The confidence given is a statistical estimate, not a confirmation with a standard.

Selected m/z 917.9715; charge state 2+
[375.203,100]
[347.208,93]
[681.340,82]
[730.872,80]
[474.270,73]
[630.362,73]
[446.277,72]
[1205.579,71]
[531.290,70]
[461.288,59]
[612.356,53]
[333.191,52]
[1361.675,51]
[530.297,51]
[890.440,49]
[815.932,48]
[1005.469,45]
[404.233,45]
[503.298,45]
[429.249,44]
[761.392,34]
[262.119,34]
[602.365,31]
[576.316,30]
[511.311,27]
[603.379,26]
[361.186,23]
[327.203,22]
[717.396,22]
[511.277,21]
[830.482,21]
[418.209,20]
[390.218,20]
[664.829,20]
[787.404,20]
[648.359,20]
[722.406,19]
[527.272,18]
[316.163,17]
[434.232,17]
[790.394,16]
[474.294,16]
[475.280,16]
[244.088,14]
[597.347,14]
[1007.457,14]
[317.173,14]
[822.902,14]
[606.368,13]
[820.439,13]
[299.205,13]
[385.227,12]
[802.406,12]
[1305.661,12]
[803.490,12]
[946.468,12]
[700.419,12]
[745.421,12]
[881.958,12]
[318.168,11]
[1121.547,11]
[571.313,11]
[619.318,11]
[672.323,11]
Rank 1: GFGIVGVSLDENADKWK
Estimated confidence: almost certain, 99%
Modified residues: none
Formula: C83H127N21O26
Monoisotopic mass: 1833.9261 Da
Mass error: +1.3 ppm
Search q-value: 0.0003
What each peak is:
[375.203,100] [b4+]
[347.208,93] [a4+]
[681.340,82] [y12++]
[730.872,80] [y13++]
[474.270,73] [b5+]
[630.362,73] [b7+]
[446.277,72] [a5+]
[1205.579,71] [y10+]
[531.290,70] [b6+]
[461.288,59] [y3+]
[612.356,53] [b7-H2O+]
[333.191,52] [y2+]
[1361.675,51] [y12+]
[530.297,51] [unassigned]
[890.440,49] [y7+]
[815.932,48] [y15++]
[1005.469,45] [y8+]
[404.233,45] [unassigned]
[503.298,45] [a6+]
[429.249,44] [unassigned]
[761.392,34] [y6+]
[262.119,34] [b3+]
[602.365,31] [a7+]
[576.316,30] [y4+]
[511.311,27] [unassigned]
[603.379,26] [unassigned]
[361.186,23] [unassigned]
[327.203,22] [int(GIVG)]
[717.396,22] [b8+]
[511.277,21] [unassigned]
[830.482,21] [b9+]
[418.209,20] [unassigned]
[390.218,20] [unassigned]
[664.829,20] [unassigned]
[787.404,20] [y14++]
[648.359,20] [unassigned]
[722.406,19] [unassigned]
[527.272,18] [unassigned]
[316.163,17] [y2-NH3+]
[434.232,17] [unassigned]
[790.394,16] [unassigned]
[474.294,16] [unassigned]
[475.280,16] [unassigned]
[244.088,14] [unassigned]
[597.347,14] [unassigned]
[1007.457,14] [unassigned]
[317.173,14] [unassigned]
[822.902,14] [unassigned]
[606.368,13] [unassigned]
[820.439,13] [unassigned]
[299.205,13] [unassigned]
[385.227,12] [unassigned]
[802.406,12] [unassigned]
[1305.661,12] [unassigned]
[803.490,12] [unassigned]
[946.468,12] [unassigned]
[700.419,12] [unassigned]
[745.421,12] [unassigned]
[881.958,12] [unassigned]
[318.168,11] [unassigned]
[1121.547,11] [unassigned]
[571.313,11] [unassigned]
[619.318,11] [unassigned]
[672.323,11] [y12-H2O++]

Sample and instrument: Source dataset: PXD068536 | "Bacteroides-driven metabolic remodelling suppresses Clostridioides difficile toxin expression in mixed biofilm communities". Species of origin: Phocaeicola dorei CL02T00C15. The study asks how Bacteroides species change Clostridioides difficile toxin expression in mixed biofilms. Proteomics compares Phocaeicola (Bacteroides) dorei biofilms grown alone with biofilms co-cultured with C. difficile, three biological replicates each. The enzyme used for digestion was trypsin. MS/MS acquired on timsTOF Pro.